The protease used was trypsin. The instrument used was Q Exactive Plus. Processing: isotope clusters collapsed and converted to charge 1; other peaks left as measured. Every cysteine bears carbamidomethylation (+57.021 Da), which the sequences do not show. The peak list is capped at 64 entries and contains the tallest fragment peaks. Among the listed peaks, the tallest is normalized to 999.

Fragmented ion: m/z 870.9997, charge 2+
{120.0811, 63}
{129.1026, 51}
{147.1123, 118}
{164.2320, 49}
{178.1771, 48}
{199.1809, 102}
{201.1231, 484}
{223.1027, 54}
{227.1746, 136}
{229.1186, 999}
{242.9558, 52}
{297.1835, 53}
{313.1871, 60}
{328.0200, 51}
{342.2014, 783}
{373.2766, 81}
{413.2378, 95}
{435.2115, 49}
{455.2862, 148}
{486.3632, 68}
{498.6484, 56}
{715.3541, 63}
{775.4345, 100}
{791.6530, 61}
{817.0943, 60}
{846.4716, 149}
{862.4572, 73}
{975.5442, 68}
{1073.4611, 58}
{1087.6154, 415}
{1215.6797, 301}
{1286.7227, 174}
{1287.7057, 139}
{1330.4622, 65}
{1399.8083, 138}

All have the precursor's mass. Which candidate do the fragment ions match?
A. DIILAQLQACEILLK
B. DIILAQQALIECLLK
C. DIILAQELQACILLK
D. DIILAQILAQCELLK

DIILAQLQACEILLK, listed as A.

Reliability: high, 99%
Explained peaks: 147.1123 is y1 | 373.2766 is y3 | 486.3632 is y4 | 775.4345 is y6 | 846.4716 is y7 | 1087.6154 is y9 | 1215.6797 is y10 | 1286.7227 is y11 | 1399.8083 is y12 | 229.1186 is b2 | 342.2014 is b3 | 455.2862 is b4 | 129.1026 is y1-H2O | 201.1231 is a2 | 199.1809 is internal II-CO | 227.1746 is internal II | 313.1871 is internal LAQ